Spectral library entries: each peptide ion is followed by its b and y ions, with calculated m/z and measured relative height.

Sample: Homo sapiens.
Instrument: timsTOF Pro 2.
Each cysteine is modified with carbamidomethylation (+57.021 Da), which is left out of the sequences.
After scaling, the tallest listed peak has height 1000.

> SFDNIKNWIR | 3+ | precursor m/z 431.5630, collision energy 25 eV
235.108;493 "b(2)"
288.203;417 "y(2)"
350.135;319 "b(3)"
410.203;403 "b(7)++"
415.256;590 "y(6)++"
472.277;576 "y(7)++"
474.282;569 "y(3)"
529.791;840 "y(8)++"
588.325;382 "y(4)"
603.325;1000 "y(9)++"
716.420;493 "y(5)"
829.504;160 "y(6)"
943.547;167 "y(7)"

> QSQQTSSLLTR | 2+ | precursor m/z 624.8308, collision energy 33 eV
344.156;295 "b(3)"
389.251;77 "y(3)"
502.335;410 "y(4)"
589.367;301 "y(5)"
676.399;590 "y(6)"
747.327;289 "b(7)"
777.446;1000 "y(7)"
860.411;237 "b(8)"
905.505;410 "y(8)"
1033.564;269 "y(9)"
1120.596;269 "y(10)"

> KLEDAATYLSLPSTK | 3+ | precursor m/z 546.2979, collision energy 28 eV
248.160;358 "y(2)"
335.193;151 "y(3)"
371.229;472 "b(3)"
432.245;484 "y(4)"
486.256;164 "b(4)"
503.266;484 "b(9)++"
545.329;164 "y(5)"
546.782;560 "b(10)++"
557.293;710 "b(5)"
576.319;308 "y(11)++"
628.330;233 "b(6)"
632.361;1000 "y(6)"
698.354;591 "y(13)++"
729.378;773 "b(7)"
745.445;906 "y(7)"
892.441;692 "b(8)"
908.509;289 "y(8)"
1005.525;251 "b(9)"
1009.556;346 "y(9)"
1092.557;453 "b(10)"

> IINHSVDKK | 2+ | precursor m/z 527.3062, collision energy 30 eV
275.208;504 "y(2)"
341.218;1000 "b(3)"
390.235;504 "y(3)"
478.277;549 "b(4)"
489.303;345 "y(4)"
565.309;752 "b(5)"
576.335;734 "y(5)"
664.378;655 "b(6)"
713.394;292 "y(6)"
779.405;743 "b(7)"
827.437;655 "y(7)"
907.500;841 "b(8)"
940.521;504 "y(8)"

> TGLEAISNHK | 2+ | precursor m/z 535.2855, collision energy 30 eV
272.160;162 "b(3)"
284.172;189 "y(2)"
398.215;294 "y(3)"
401.203;272 "b(4)"
472.240;88 "b(5)"
485.247;290 "y(4)"
585.324;123 "b(6)"
598.331;184 "y(5)"
669.368;522 "y(6)"
798.410;1000 "y(7)"
911.495;268 "y(8)"
923.458;281 "b(9)"
968.516;118 "y(9)"

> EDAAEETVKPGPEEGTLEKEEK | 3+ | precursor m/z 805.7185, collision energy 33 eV
245.077;459 "b(2)"
276.155;633 "y(2)"
316.114;542 "b(3)"
387.151;587 "b(4)"
405.198;587 "y(3)"
516.194;707 "b(5)"
533.293;532 "y(4)"
645.236;725 "b(6)"
721.854;486 "y(13)++"
741.833;431 "b(14)++"
746.284;881 "b(7)"
785.902;495 "y(14)++"
835.436;596 "y(15)++"
845.352;459 "b(8)"
876.467;385 "y(7)"
885.960;257 "y(16)++"
933.489;495 "y(8)"
941.931;514 "b(18)++"
950.481;1000 "y(17)++"
973.447;92 "b(9)"
1015.002;495 "y(18)++"
1050.521;679 "y(19)++"
1070.500;899 "b(10)"
1086.039;495 "y(20)++"
1135.021;395 "b(21)++"
1143.553;459 "y(21)++"
1288.627;532 "y(11)"
1345.648;312 "y(12)"
1442.701;303 "y(13)"

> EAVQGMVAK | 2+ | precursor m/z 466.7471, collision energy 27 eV
300.155;102 "b(3)"
317.218;242 "y(3)"
428.214;298 "b(4)"
448.259;242 "y(4)"
505.280;1000 "y(5)"
616.276;154 "b(6)"
633.339;649 "y(6)"
715.344;267 "b(7)"
732.407;407 "y(7)"
786.381;161 "b(8)"
803.444;354 "y(8)"

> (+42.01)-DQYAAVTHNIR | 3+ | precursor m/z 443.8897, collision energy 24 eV
288.203;248 "y(2)"
320.680;392 "y(5)++"
370.214;243 "y(6)++"
402.246;761 "y(3)"
539.305;423 "y(4)"
640.353;311 "y(5)"
881.495;1000 "y(8)"
928.416;257 "b(8)"

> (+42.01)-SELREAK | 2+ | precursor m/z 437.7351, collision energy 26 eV
259.092;337 "b(2)"
503.294;1000 "y(4)"
528.278;547 "b(4)"
616.378;842 "y(5)"
657.320;589 "b(5)"
745.420;505 "y(6)"

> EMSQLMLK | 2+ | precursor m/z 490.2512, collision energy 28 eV
260.197;848 "y(2)"
348.122;543 "b(3)"
391.237;647 "y(3)"
476.181;428 "b(4)"
589.265;1000 "b(5)"
720.305;229 "b(6)"
833.390;400 "b(7)"
850.453;457 "y(7)"

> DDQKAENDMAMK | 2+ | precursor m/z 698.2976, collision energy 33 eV
359.120;965 "b(3)"
480.231;965 "y(4)"
558.252;614 "b(5)"
687.294;842 "b(6)"
801.337;1000 "b(7)"
838.343;807 "y(7)"
909.380;772 "y(8)"
916.364;614 "b(8)"
1037.475;175 "y(9)"
1047.405;684 "b(9)"
1249.482;807 "b(11)"

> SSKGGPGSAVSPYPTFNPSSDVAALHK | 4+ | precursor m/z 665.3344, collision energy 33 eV
234.650;116 "y(4)++"
284.172;153 "y(2)"
365.180;210 "b(9)++"
397.256;183 "y(3)"
414.714;277 "b(10)++"
417.209;30 "b(5)"
420.732;294 "y(8)++"
458.230;274 "b(11)++"
468.293;27 "y(4)"
506.757;210 "b(12)++"
512.775;277 "y(10)++"
514.262;77 "b(6)"
539.330;514 "y(5)"
569.796;262 "y(11)++"
571.283;163 "b(7)"
588.288;207 "b(13)++"
638.398;27 "y(6)"
643.330;185 "y(12)++"
658.315;355 "b(8)"
693.854;175 "y(13)++"
729.353;348 "b(9)"
742.381;355 "y(14)++"
753.425;116 "y(7)"
817.894;210 "b(17)++"
823.912;173 "y(15)++"
828.421;400 "b(10)"
840.457;158 "y(8)"
866.420;126 "b(18)++"
872.439;484 "y(16)++"
915.453;558 "b(11)"
915.955;1000 "y(17)++"
927.489;163 "y(9)"
965.489;99 "y(18)++"
1010.966;131 "b(21)++"
1012.506;119 "b(12)"
1024.542;156 "y(10)"
1060.500;54 "b(22)++"
1121.561;72 "y(22)++"
1138.585;109 "y(11)"
1175.569;126 "b(13)"
1178.582;72 "y(24)++"
1285.654;106 "y(12)"
1386.701;27 "y(13)"
1483.754;89 "y(14)"

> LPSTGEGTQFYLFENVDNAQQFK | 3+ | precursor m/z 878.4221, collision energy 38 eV
294.181;185 "y(2)"
298.176;61 "b(3)"
368.193;145 "y(6)++"
399.224;182 "b(4)"
422.240;358 "y(3)"
475.241;246 "y(8)++"
532.262;127 "y(9)++"
550.298;214 "y(4)"
585.288;139 "b(6)"
596.783;257 "y(10)++"
621.336;127 "y(5)"
642.309;156 "b(7)"
670.318;145 "y(11)++"
726.859;199 "y(12)++"
735.378;214 "y(6)"
743.357;29 "b(8)"
808.391;142 "y(13)++"
850.405;506 "y(7)"
871.416;1000 "b(9)"
881.925;217 "y(14)++"
949.474;220 "y(8)"
1018.484;589 "b(10)"
1063.517;182 "y(9)"
1181.547;208 "b(11)"
1192.559;142 "y(10)"
1294.631;176 "b(12)"
1339.628;153 "y(11)"
1452.712;32 "y(12)"